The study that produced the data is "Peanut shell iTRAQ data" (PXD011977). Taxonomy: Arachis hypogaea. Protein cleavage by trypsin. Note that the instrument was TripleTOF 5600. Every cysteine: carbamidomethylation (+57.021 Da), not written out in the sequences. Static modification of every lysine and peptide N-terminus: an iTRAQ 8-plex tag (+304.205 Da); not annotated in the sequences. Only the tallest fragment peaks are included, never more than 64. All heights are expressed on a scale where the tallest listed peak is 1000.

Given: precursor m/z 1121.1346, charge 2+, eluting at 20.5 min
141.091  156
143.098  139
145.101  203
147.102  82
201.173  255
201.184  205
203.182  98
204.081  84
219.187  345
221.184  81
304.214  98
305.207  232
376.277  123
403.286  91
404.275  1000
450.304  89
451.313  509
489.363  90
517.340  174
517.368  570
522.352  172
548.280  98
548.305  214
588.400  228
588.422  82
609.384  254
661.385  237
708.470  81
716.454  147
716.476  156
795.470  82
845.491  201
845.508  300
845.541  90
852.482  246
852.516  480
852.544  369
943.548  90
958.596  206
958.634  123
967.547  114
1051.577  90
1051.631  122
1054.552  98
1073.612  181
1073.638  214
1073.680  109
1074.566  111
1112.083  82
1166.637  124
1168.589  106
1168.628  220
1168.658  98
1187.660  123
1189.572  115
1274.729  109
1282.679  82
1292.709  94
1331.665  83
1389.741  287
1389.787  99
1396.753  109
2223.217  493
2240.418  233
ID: VIAQEIDNSN(deam)GSVSAK [confident]
Theoretical neutral mass: 2240.2110 Da | Error: +19.5 ppm | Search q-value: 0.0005 | Neutral mass: 2240.255 Da
Peak assignments: 404.275 b1, 517.368 b2, 451.313 y1, 852.516 y6, 845.508 b5, 1389.741 b10, 609.384 y3, 588.400 b3, 1168.628 y9, 958.596 b6, 1073.612 b7, 522.352 y2, 716.454 b4, 1187.660 b8, 967.547 y7, 1054.552 y8, 489.363 a2, 708.470 y4